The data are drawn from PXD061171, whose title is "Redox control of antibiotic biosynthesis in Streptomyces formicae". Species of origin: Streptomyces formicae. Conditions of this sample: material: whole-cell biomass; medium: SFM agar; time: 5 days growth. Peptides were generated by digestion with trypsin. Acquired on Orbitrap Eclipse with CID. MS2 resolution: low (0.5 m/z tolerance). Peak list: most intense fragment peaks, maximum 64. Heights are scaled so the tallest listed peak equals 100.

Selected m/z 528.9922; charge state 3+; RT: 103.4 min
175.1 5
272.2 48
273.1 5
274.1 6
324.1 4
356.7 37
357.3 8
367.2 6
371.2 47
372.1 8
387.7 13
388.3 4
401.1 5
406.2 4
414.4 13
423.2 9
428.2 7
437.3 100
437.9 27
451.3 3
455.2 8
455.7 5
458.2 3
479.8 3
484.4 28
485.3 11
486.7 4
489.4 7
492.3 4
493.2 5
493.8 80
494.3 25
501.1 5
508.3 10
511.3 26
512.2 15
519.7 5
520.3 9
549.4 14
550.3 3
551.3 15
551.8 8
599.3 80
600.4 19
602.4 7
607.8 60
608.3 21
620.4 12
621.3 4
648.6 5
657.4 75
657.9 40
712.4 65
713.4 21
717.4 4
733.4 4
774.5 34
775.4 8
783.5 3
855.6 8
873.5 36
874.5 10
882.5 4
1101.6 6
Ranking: {"[TMTpro]-ALLDGVIDLVPR": "99%"}
Molecular formula: C66[13C]7H126N16[15N]2O20 | Taxon: Streptomyces formicae | Observed mass: 1583.955 Da
Interpreted peaks:
- 175.1: y1
- 272.2: y2
- 356.7: y6^2
- 371.2: y3
- 372.1: y3 isotope
- 387.7: b5^2
- 406.2: y7^2
- 428.2: b6-H2O^2
- 437.3: b6^2
- 484.4: y4
- 485.3: y4 isotope
- 489.4: b2
- 492.3: y9^2
- 493.8: b7^2
- 551.3: b8^2
- 599.3: y5
- 600.4: y5 isotope
- 602.4: b3
- 607.8: b9^2
- 657.4: b10^2
- 712.4: y6
- 713.4: y6 isotope
- 717.4: b4
- 774.5: b5
- 775.4: b5 isotope
- 855.6: b6-H2O
- 873.5: b6
- 874.5: b6 isotope
- 1101.6: b8